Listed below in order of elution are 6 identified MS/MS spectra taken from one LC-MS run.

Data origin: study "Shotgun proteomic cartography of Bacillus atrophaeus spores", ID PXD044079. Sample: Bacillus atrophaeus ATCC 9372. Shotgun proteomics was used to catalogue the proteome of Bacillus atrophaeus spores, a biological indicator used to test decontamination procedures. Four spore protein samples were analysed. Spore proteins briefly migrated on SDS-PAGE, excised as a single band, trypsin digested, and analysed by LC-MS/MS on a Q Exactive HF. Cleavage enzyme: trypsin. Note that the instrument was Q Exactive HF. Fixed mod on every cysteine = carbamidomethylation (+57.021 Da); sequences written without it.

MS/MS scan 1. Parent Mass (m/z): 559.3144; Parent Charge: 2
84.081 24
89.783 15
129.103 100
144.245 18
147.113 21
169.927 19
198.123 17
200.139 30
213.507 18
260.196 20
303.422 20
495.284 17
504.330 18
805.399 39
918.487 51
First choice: AKLNNSTELK
Match confidence: probable, 90%
Mods: none
Species: Bacillus atrophaeus
Marked peaks: {"147.113": "y1", "260.196": "y2", "805.399": "y7", "918.487": "y8", "200.139": "b2", "129.103": "y1-H2O", "84.081": "imm. K-NH3"}

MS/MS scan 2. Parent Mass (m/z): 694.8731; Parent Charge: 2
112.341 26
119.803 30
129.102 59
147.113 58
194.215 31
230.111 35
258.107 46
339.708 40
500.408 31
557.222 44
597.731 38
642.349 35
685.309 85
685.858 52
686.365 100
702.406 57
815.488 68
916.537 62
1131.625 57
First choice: QESQTLIENAKK
Match confidence: probable, 90%
Mods: none
Species: Bacillus atrophaeus
Marked peaks: {"147.113": "y1", "702.406": "y6", "815.488": "y7", "916.537": "y8", "1131.625": "y10", "258.107": "b2", "129.102": "y1-H2O", "557.222": "b5-NH3", "230.111": "a2", "685.858": "precursor-H2O++"}

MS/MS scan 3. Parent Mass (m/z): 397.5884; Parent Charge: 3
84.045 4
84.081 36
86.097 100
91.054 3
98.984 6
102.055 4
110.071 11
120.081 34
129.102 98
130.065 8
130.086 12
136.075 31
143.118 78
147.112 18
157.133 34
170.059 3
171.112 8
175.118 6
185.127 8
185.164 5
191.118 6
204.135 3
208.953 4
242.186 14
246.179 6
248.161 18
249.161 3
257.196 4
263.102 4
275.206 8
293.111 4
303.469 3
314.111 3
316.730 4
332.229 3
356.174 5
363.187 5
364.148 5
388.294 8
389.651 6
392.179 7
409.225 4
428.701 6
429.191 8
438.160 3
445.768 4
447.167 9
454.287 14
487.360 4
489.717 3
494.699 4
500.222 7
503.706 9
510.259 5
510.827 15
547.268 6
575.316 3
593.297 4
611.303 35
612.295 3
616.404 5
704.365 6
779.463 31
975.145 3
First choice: GILKYEVLKK
Match confidence: confident, 99%
Mods: none
Species: Bacillus atrophaeus
Marked peaks: {"147.112": "y1", "275.206": "y2", "388.294": "y3", "487.360": "y4", "616.404": "y5", "779.463": "y6", "454.287": "y7++", "510.827": "y8++", "171.112": "b2", "129.102": "y1-H2O", "130.086": "y1-NH3", "257.196": "y2-H2O", "445.768": "y7-NH3++", "143.118": "a2", "242.186": "internal-LK", "293.111": "internal-YE", "392.179": "internal-YEV", "84.045": "imm. E-H2O", "84.081": "imm. K-NH3", "86.097": "imm. L/I", "102.055": "imm. E", "136.075": "imm. Y"}

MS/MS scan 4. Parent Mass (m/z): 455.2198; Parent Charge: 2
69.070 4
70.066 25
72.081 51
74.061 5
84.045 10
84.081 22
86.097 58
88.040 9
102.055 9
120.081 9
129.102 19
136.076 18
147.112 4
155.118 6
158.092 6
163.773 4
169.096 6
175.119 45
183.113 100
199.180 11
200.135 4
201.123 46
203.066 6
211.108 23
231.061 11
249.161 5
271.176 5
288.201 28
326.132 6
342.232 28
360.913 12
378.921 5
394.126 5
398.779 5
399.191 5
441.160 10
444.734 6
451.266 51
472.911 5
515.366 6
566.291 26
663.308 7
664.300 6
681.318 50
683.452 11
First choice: EVDDYIR
Match confidence: confident, 99%
Mods: none
Species: Bacillus atrophaeus
Marked peaks: {"175.119": "y1", "288.201": "y2", "451.266": "y3", "566.291": "y4", "681.318": "y5", "158.092": "y1-NH3", "271.176": "y2-NH3", "663.308": "y5-H2O", "664.300": "y5-NH3", "211.108": "b2-H2O", "326.132": "b3-H2O", "441.160": "b4-H2O", "102.055": "a1", "201.123": "a2", "203.066": "internal-DD-CO", "231.061": "internal-DD", "394.126": "internal-DDY", "72.081": "imm. V", "84.045": "imm. E-H2O", "86.097": "imm. L/I", "88.040": "imm. D", "136.076": "imm. Y"}

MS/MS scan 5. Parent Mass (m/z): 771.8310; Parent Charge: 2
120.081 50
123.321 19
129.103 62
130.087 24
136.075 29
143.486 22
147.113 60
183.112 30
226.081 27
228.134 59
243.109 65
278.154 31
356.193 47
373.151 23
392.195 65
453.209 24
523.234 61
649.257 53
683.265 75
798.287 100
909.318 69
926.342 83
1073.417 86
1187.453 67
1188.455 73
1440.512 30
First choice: INQNFQDCMNMK
Match confidence: confident, 99%
Mods: only the fixed ones
Species: Bacillus atrophaeus
Marked peaks: {"147.113": "y1", "278.154": "y2", "392.195": "y3", "523.234": "y4", "683.265": "y5", "798.287": "y6", "926.342": "y7", "1073.417": "y8", "1187.453": "y9", "228.134": "b2", "356.193": "b3", "129.103": "y1-H2O", "130.087": "y1-NH3", "909.318": "y7-NH3", "649.257": "y10-H2O++", "453.209": "b4-NH3", "243.109": "internal-NQ", "120.081": "imm. F", "1188.455": "y9 isotope"}

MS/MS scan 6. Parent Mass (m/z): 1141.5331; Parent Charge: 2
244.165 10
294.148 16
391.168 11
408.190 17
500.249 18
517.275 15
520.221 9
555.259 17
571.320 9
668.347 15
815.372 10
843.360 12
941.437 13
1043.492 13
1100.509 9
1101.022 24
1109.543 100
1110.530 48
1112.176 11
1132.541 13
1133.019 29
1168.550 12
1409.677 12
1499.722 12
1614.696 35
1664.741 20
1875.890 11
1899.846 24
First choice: NGAEDRAESIGQLSADIFNM[+15.9949]K
Match confidence: probable, 90%
Mods: oxidation on M20
Species: Bacillus atrophaeus
Marked peaks: {"294.148": "y2", "408.190": "y3", "555.259": "y4", "668.347": "y5", "941.437": "y8", "843.360": "b8", "1043.492": "b10", "1100.509": "b11", "1499.722": "b15", "391.168": "y3-NH3", "1109.543": "precursor-CH4SO++", "1132.541": "precursor-H2O++", "1133.019": "precursor-NH3++"}